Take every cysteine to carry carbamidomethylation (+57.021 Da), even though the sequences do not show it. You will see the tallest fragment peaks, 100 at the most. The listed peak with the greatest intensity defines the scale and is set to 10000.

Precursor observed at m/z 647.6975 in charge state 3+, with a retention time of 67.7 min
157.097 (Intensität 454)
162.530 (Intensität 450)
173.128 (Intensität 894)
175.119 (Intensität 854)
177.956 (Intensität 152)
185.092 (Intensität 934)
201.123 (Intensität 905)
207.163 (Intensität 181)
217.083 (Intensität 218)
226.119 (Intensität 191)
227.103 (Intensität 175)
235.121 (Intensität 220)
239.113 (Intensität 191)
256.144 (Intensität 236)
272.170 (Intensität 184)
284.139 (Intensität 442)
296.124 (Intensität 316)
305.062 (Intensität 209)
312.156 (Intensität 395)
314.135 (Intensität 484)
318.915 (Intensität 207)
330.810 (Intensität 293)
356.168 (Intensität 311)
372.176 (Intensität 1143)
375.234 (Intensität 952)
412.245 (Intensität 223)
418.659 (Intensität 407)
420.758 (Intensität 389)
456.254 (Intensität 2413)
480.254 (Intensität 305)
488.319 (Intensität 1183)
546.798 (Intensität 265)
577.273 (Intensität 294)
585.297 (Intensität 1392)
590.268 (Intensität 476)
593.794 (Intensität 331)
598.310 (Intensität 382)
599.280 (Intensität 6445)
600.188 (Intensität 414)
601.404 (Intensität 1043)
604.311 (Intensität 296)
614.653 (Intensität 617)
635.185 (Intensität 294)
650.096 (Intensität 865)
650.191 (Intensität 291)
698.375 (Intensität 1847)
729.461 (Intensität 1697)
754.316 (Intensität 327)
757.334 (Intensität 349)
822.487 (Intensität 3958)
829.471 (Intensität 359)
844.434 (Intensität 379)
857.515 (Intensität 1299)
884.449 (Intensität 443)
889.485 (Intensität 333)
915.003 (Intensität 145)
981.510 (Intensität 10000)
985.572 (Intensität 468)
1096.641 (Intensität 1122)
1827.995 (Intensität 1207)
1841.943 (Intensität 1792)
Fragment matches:
173.128  a2+
175.119  y1+
201.123  b2+
312.156  b3-H2O+
375.234  y3+
488.319  y4+
601.404  y5+
729.461  y6+
857.515  y7+
985.572  y8+
1827.995  y15+
Top hit: LSELKEQQQQQLLSLR 0.99
Modified residues: none
Formula: C83H145N25O28
Explained intensity: 20%
Observed mass: 1940.071 Da
Order not fixed by the main ion series: E3-Q8, S14-L15
Probable co-eluting peptide: SPEPWLEPSPR (2+, m/z 647.82): b2+ 185.092, y2+ 272.170, b3+ 314.135, y4+ 456.254, y5+ 585.297, y8+ 981.510

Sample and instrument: Sample species: Carassius carassius. Experimental condition: material: brain; extract: phosphopeptides (TiO2 enrichment). Digestion enzyme: trypsin. Analysis was carried out on Q Exactive.